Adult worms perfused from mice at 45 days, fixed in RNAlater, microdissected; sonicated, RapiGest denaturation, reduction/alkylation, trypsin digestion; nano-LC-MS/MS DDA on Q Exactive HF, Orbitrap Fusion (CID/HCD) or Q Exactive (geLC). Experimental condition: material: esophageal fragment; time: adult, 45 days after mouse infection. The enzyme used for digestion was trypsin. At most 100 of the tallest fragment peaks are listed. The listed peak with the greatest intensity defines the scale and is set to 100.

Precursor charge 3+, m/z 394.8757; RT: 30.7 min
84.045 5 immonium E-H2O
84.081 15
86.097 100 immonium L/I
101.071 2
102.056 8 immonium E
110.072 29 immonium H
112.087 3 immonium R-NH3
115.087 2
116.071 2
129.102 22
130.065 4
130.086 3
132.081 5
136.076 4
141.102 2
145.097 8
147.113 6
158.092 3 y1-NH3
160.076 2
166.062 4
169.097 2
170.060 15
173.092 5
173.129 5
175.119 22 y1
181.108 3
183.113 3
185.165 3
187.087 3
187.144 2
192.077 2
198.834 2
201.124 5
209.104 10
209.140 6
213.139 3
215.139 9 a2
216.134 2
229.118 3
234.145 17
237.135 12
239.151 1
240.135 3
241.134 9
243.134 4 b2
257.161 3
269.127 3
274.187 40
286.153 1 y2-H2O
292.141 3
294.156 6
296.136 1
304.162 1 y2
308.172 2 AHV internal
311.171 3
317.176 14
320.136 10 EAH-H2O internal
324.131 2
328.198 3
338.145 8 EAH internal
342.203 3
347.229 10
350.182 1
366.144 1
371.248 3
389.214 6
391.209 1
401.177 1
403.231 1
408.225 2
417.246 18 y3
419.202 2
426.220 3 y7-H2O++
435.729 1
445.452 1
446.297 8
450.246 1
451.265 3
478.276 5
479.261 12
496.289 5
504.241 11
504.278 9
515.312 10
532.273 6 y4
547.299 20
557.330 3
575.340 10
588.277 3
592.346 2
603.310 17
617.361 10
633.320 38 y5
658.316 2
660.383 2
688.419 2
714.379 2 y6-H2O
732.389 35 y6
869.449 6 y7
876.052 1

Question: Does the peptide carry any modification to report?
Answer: Negative.

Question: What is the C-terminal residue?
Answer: R, arginine.

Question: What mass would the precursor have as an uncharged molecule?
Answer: From (m/z − 1.00728) × 3 we get 1181.605 Da.

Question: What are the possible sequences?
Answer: LEAHVTDLER (very high, 99%)
Probable second peptide in the scan: QKAPAIEVISK (3+, m/z 395.24): y1 147.11, y2 234.15, b2 257.16, b3 328.20, y3 347.23, y4 446.30, b5 496.29, y5 575.34